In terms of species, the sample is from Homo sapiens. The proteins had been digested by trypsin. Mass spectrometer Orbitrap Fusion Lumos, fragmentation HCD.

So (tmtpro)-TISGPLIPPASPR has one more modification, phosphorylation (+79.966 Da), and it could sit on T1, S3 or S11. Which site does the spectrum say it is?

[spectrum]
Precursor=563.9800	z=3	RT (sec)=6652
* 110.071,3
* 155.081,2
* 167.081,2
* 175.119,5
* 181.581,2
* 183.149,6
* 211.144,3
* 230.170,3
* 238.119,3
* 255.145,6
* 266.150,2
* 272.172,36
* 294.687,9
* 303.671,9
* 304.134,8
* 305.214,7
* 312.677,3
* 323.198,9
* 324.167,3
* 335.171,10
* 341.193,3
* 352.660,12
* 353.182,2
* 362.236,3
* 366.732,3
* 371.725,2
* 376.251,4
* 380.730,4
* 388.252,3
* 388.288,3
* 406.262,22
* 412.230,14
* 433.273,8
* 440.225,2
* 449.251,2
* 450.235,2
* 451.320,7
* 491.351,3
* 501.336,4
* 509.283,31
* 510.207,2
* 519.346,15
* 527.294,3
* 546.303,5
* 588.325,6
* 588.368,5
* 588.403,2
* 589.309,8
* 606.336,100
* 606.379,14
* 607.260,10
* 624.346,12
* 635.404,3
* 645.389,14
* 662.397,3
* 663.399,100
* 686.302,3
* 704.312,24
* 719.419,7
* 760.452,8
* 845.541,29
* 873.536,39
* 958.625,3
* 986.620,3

Site = S11; peptide = (tmtpro)-TISGPLIPPAS(ph)PR. A fit to b4 at 663.399, y6 at 704.312 and b6 at 873.536 is obtained with S11 and not with S3. The ions b4 at 663.399, y6 at 704.312 and b6 at 873.536 fit S11 and not T1.

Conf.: near certain
Peaks accounted for: 155.081 [int GP] | 175.119 [y1] | 183.149 [int PL-CO] | 211.144 [int PL] | 255.145 [y2-NH3] | 266.150 [int PPA] | 272.172 [y2] | 303.671 [y6-H3PO4++] | 304.134 [y5++] | 305.214 [cleaved tag] | 341.193 [y3-H3PO4] | 352.660 [y6++] | 406.262 [b1] | 412.230 [y4-H3PO4] | 491.351 [a2] | 501.336 [b2-H2O] | 509.283 [y5-H3PO4] | 510.207 [y4] | 519.346 [b2] | 588.368 [b3-H2O] | 606.336 [y6-H3PO4] | 606.379 [b3] | 607.260 [y5] | 635.404 [a4] | 645.389 [b4-H2O] | 663.399 [b4] | 686.302 [y6-H2O] | 704.312 [y6] | 719.419 [y7-H3PO4] | 760.452 [b5] | 845.541 [a6] | 873.536 [b6] | 958.625 [a7] | 986.620 [b7]